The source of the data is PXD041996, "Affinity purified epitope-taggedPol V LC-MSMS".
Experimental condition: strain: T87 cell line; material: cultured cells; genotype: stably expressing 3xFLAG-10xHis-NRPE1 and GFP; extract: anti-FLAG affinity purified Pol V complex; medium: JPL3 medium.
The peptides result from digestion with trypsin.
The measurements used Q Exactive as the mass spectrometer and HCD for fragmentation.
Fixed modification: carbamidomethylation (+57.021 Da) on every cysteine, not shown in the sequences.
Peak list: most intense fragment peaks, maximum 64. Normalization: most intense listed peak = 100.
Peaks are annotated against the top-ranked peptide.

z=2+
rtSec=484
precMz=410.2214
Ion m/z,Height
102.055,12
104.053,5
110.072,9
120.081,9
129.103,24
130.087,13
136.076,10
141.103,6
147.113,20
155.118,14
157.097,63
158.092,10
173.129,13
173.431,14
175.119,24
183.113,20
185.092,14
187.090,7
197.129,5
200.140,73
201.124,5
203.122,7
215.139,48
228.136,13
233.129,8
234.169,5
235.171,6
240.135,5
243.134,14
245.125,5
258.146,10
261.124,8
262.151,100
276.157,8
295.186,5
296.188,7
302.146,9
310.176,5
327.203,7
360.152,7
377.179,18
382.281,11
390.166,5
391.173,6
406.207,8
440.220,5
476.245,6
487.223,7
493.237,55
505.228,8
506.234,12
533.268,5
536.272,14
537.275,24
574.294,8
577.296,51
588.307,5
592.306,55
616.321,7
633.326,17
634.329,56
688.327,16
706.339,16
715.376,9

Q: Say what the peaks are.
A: 158.09 (y1-NH3) | 175.12 (y1) | 200.14 (a2) | 228.14 (b2) | 302.15 (y3-NH3) | 310.18 (b3-NH3) | 327.20 (b3) | 406.21 (y4) | 493.24 (y5) | 574.29 (y6-H2O) | 592.31 (y6)

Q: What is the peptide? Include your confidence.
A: {"NLVSSSGR": "99%"}

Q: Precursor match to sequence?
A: Calc. m/z 410.2196, error +4.4 ppm.

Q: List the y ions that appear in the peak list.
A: y1, y4, y5 and y6.

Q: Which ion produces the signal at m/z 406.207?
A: At m/z 406.207 the ion is y4, which denotes the last 4 residues (SSGR), charge 1+.